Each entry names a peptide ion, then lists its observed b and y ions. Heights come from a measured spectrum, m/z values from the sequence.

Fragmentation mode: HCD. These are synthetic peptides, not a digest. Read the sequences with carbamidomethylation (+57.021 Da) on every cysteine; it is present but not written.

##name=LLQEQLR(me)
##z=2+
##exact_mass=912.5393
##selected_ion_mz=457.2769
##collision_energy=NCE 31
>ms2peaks
800.462 (16) [y6]
687.378 (100) [y5]
559.320 (44) [y4]
430.277 (16) [y3]
400.735 (3) [y6++]
355.234 (2) [b3]
344.193 (3) [y5++]
302.219 (9) [y2]
227.175 (15) [b2]
189.135 (16) [y1]

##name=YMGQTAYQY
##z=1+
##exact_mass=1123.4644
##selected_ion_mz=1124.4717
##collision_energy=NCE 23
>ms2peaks
961.408 (7) [y8]
943.398 (100) [b8]
830.368 (29) [y7]
815.339 (87) [b7]
773.346 (6) [y6]
652.276 (74) [b6]
645.288 (29) [y5]
581.239 (20) [b5]
480.191 (15) [b4]
473.203 (16) [y3]
310.140 (11) [y2]
295.111 (5) [b2]

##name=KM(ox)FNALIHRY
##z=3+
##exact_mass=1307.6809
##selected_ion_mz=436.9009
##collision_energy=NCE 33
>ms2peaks
886.489 (8) [y7]
772.446 (7) [y6]
721.370 (4) [b6]
701.409 (14) [y5]
608.286 (29) [b5]
588.325 (100) [y4]
537.249 (11) [b4]
517.283 (4) [y8++]
475.241 (93) [y3]
423.206 (4) [b3]
338.182 (17) [y2]
294.666 (5) [y4++]
276.138 (2) [b2]
269.128 (6) [b4++]
238.124 (16) [y3++]
182.081 (16) [y1]

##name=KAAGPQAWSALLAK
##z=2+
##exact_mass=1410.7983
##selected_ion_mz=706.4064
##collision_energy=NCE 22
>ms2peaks
1283.711 (66) [y13]
1265.700 (56) [b13]
1212.674 (61) [y12]
1194.663 (73) [b12]
1141.636 (53) [y11]
1084.615 (31) [y10]
1081.579 (53) [b11]
968.495 (27) [b10]
810.426 (8) [b8]
788.466 (49) [y7]
642.359 (100) [y13++]
633.354 (39) [b13++]
624.346 (36) [b7]
606.840 (46) [y12++]
602.387 (31) [y6]
597.835 (39) [b12++]
571.322 (10) [y11++]
542.811 (36) [y10++]
541.293 (37) [b11++]
444.318 (8) [y4]
331.234 (41) [y3]
328.198 (37) [b4]
271.176 (32) [b3]
218.150 (83) [y2]
200.139 (44) [b2]
147.113 (68) [y1]

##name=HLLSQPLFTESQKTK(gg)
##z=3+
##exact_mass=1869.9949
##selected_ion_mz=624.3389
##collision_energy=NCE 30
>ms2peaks
1082.548 (32) [y8]
935.479 (37) [y7]
834.432 (22) [y6]
805.930 (5) [b14++]
789.462 (41) [b7]
705.389 (39) [y5]
676.378 (3) [b6]
618.357 (15) [y4]
579.325 (100) [b5]
541.777 (4) [y8++]
519.293 (6) [b9++]
490.298 (12) [y3]
468.769 (3) [b8++]
468.243 (4) [y7++]
451.266 (4) [b4]
395.235 (12) [b7++]
364.234 (6) [b3]
362.203 (11) [y2]
338.692 (38) [b6++]
290.166 (8) [b5++]
261.156 (12) [y1]
251.150 (12) [b2]
131.081 (3) [y1++]

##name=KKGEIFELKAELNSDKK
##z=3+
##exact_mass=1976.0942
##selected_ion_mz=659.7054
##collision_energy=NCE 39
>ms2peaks
1421.763 (2) [y12]
1274.695 (1) [y11]
1145.652 (3) [y10]
1032.568 (6) [y9]
945.540 (4) [b8]
904.473 (14) [y8]
833.436 (7) [y7]
832.456 (6) [b7]
704.394 (8) [y6]
703.414 (3) [b6]
591.310 (7) [y5]
556.345 (4) [b5]
516.788 (2) [y9++]
477.267 (5) [y4]
443.261 (3) [b4]
275.208 (17) [y2]
257.197 (8) [b2]
147.113 (11) [y1]
129.102 (100) [b2++]

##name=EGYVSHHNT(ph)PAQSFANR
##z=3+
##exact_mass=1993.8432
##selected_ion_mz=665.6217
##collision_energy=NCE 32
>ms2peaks
890.448 (100) [y8]
823.365 (10) [y14++]
793.395 (30) [y7]
773.831 (16) [y13++]
730.315 (7) [y12++]
722.358 (75) [y6]
661.786 (14) [y11++]
637.253 (7) [b11++]
594.299 (75) [y5]
507.267 (22) [y4]
445.728 (26) [y8++]
360.199 (17) [y3]
350.135 (26) [b3]
187.071 (23) [b2]
175.119 (16) [y1]

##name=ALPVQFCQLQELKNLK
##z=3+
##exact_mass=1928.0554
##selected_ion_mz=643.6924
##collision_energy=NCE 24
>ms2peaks
872.974 (100) [y14++]
824.448 (10) [y13++]
774.914 (33) [y12++]
710.884 (10) [y11++]
637.350 (3) [y10++]
185.128 (15) [b2]

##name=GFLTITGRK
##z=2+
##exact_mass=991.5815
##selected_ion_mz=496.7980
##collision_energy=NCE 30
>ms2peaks
788.499 (32) [y7]
675.415 (100) [y6]
574.367 (51) [y5]
461.283 (49) [y4]
419.229 (16) [b4]
394.753 (28) [y7++]
360.235 (14) [y3]
338.211 (19) [y6++]
318.181 (17) [b3]
287.687 (5) [y5++]
205.097 (36) [b2]
147.113 (44) [y1]

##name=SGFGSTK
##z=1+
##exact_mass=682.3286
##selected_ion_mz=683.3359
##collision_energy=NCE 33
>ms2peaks
596.304 (23) [y6]
539.282 (55) [y5]
537.230 (5) [b6]
436.183 (18) [b5]
392.214 (100) [y4]
349.151 (38) [b4]
335.193 (65) [y3]
292.129 (40) [b3]
248.160 (90) [y2]
147.113 (36) [y1]
145.061 (14) [b2]

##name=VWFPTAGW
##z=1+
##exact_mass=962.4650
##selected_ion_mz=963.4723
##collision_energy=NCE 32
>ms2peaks
702.361 (8) [b6]
678.325 (31) [y6]
531.256 (100) [y5]
434.203 (10) [y4]
433.223 (6) [b3]
333.156 (17) [y3]
286.155 (45) [b2]
262.119 (21) [y2]
205.097 (16) [y1]

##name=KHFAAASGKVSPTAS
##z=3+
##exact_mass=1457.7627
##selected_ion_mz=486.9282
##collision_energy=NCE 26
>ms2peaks
1084.590 (1) [b11]
997.558 (1) [b10]
898.489 (1) [b9]
833.436 (5) [y9]
770.394 (2) [b8]
746.404 (4) [y8]
713.373 (3) [b7]
677.367 (74) [b14++]
665.841 (2) [y14++]
641.849 (100) [b13++]
626.341 (13) [b6]
591.325 (5) [b12++]
555.304 (12) [b5]
542.799 (20) [b11++]
499.283 (4) [b10++]
484.267 (8) [b4]
462.219 (2) [y5]
449.748 (3) [b9++]
413.230 (17) [b3]
385.701 (2) [b8++]
375.187 (7) [y4]
357.190 (8) [b7++]
313.674 (16) [b6++]
278.156 (6) [b5++]
266.161 (12) [b2]
242.637 (1) [b4++]
177.087 (55) [y2]
106.050 (79) [y1]

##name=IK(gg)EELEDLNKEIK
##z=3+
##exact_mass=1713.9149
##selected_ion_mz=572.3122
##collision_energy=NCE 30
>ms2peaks
1198.595 (7) [b9]
1084.552 (12) [b8]
988.531 (27) [y8]
971.468 (34) [b7]
859.488 (51) [y7]
856.441 (11) [b6]
801.423 (100) [y12++]
784.912 (12) [b12++]
744.461 (25) [y6]
728.370 (54) [b11++]
727.398 (41) [b5]
680.354 (97) [y11++]
631.377 (45) [y5]
615.832 (8) [y10++]
614.314 (38) [b4]
551.311 (19) [y9++]
517.334 (14) [y4]
494.769 (9) [y8++]
485.272 (29) [b3]
430.248 (23) [y7++]
389.239 (9) [y3]
372.734 (21) [y6++]
356.229 (20) [b2]
316.192 (8) [y5++]
307.661 (5) [b4++]
260.197 (66) [y2]
243.140 (17) [b3++]
147.113 (52) [y1]